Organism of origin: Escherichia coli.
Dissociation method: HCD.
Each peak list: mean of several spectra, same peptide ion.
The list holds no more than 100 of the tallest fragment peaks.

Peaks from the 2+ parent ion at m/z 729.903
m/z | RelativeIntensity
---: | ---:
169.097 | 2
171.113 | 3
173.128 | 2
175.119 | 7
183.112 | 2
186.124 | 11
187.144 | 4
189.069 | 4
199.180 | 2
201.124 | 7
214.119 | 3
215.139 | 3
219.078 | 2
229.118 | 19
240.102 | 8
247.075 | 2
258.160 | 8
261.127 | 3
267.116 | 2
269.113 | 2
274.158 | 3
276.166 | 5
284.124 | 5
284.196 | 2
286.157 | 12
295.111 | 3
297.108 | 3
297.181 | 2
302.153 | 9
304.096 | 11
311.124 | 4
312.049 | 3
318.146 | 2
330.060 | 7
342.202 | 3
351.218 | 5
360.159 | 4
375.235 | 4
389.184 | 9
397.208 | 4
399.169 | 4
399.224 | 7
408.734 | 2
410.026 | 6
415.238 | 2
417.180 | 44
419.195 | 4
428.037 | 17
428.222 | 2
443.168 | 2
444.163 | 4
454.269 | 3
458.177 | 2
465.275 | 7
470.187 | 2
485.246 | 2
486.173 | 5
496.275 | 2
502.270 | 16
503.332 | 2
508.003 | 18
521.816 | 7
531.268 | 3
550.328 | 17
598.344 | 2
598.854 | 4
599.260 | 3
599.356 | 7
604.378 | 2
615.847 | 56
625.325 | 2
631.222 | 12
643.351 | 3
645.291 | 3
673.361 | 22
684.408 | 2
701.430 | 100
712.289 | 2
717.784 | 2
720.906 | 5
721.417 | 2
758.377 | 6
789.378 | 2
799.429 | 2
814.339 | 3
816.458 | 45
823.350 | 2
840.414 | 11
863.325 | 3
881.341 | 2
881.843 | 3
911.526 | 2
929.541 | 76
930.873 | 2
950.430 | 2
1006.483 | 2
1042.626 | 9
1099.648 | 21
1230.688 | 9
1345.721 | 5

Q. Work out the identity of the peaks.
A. y6 (701.430); y8 (929.541); y11 2+ (615.847); y7 (816.458); b4 (417.180); y12 2+ (673.361); y10 (1099.648); b2 (229.118); y10 2+ (550.328); internal DMG (304.096); internal MGI (302.153); y11 (1230.688); y9 (1042.626); a4 (389.184); y2-H2O (258.160); y8 2+ (465.275); a2 (201.124); internal GILD (399.224); y1 (175.119); y9 2+ (521.816); b7 (758.377); y2 (276.166); y12 (1345.721); y6 2+ (351.218); b4-H2O (399.169); y3 (375.235); internal MG (189.069); b3 (360.159); b6 (643.351); internal GI (171.113); internal ILD (342.202); y7 2+ (408.734); internal MGIL (415.238); y6-NH3 (684.408); internal GIL (284.196); y8-H2O (911.526); internal DM (247.075); internal DM-CO (219.078); y7-NH3 (799.429); y4 (503.332); y5 (604.378)

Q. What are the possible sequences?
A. IDMGILDPTKVTR
How sure: confident

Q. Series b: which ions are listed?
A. b2, b3, b4, b6 and b7.